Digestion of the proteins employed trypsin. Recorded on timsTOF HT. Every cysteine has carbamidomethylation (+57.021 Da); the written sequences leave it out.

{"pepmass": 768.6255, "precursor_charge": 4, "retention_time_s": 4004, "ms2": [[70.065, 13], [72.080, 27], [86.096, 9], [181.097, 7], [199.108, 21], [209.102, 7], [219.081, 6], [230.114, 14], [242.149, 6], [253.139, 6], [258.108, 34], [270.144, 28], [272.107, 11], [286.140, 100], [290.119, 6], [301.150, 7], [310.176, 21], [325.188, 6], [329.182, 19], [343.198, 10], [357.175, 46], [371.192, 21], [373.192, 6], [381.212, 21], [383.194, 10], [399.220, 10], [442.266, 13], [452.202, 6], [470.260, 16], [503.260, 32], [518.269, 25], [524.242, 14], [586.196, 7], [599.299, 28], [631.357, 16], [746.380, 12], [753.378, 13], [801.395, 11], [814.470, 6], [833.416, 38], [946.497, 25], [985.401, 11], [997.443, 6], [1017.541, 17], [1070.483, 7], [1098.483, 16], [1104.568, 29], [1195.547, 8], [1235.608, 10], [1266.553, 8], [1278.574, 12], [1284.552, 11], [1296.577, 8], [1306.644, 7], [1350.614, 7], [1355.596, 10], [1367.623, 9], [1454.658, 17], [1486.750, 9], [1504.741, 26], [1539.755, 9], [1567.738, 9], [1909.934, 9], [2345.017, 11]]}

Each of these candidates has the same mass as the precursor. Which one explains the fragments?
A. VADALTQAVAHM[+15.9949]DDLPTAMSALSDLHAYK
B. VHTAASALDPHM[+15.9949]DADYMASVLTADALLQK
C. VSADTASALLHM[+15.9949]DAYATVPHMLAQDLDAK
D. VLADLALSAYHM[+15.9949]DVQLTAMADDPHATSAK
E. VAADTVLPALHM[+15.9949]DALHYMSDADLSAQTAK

Selected: A, VADALTQAVAHM[+15.9949]DDLPTAMSALSDLHAYK.

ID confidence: secure
Peak assignments: 310.176 = y2+ +YK, 381.212 = y3+ +A, 518.269 = y4+ +H, 631.357 = y5+ +L, 746.380 = y6+ +D, 833.416 = y7+ +S, 946.497 = y8+ +L, 1017.541 = y9+ +A, 1104.568 = y10+ +S, 1235.608 = y11+ +M, 1306.644 = y12+ +A, 1504.741 = y14+ +PT, 286.140 = b3+ +VAD, 357.175 = b4+ +A, 470.260 = b5+ +L, 1454.658 = b14+, 1567.738 = b15+ +L, 1486.750 = y14-H2O+, 753.378 = b8-NH3+, 329.182 = a4+, 442.266 = a5+, 181.097 = internal PT-H2O, 199.108 = internal PT, 209.102 = internal AH, 219.081 = internal MS, 230.114 = internal TQ, 242.149 = internal AVA, 258.108 = internal ADA, 270.144 = internal PTA, 272.107 = internal AMS-H2O, 290.119 = internal AMS, 301.150 = internal TQA, 325.188 = internal LTQ-H2O, 343.198 = internal LTQ, 371.192 = internal ADAL, 70.065 = imm(P), 72.080 = imm(V), 86.096 = imm(L/I)